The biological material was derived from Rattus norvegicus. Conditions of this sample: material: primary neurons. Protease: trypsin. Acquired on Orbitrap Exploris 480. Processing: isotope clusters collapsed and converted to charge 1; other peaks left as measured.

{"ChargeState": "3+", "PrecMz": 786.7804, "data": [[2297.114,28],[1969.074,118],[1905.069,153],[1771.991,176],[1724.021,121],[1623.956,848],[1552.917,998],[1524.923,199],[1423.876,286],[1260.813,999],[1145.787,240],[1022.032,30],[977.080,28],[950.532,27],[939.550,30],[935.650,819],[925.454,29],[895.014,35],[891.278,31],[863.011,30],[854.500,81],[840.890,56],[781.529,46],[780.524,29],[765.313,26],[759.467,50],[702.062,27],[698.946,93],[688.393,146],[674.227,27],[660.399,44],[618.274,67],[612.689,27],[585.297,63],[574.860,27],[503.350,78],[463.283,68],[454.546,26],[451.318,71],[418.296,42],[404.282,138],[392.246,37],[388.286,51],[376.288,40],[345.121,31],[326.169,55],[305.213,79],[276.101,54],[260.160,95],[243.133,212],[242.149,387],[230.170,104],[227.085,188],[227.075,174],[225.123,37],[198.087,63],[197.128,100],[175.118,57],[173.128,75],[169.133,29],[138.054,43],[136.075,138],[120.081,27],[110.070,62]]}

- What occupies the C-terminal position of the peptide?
  Leucine or isoleucine (L/I).

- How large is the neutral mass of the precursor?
  The calculation (m/z − 1.00728) × 3 returns 2357.319 Da.

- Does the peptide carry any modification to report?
  Yes; a TMTpro tag on the N-terminus, a TMTpro tag on K3 and oxidation on M10.

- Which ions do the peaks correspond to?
  Imm-Y 136.08 | y2-H2O 242.15 | y2-NH3 243.13 | y2 260.16 | internal-M(+15.99)Q 276.10 | intact tag 305.21 | internal-PLD 326.17 | a1 376.29 | b1 404.28 | b2 503.35 | internal-PLDYE 618.27 | b3 935.65 | b5 1145.79 | b6 1260.81 | b7 1423.88 | a8 1524.92 | b8 1552.92 | b9 1623.96

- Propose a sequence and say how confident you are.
  #1 (+304.21)-VVK(+304.21)PLDYEAM(+15.99)QSLQL (prob. 0.99)

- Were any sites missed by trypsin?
  Missed cleavages: none.

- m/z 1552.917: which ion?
  At m/z 1552.917 the ion is b8, which denotes the first 8 residues (VVKPLDYE), charge 1+.

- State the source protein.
  Desmoglein-1 (DSG1, Q02413, Homo sapiens), residues 333 to 347.

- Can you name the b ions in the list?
  b1, b2, b3, b5, b6, b7, b8 and b9.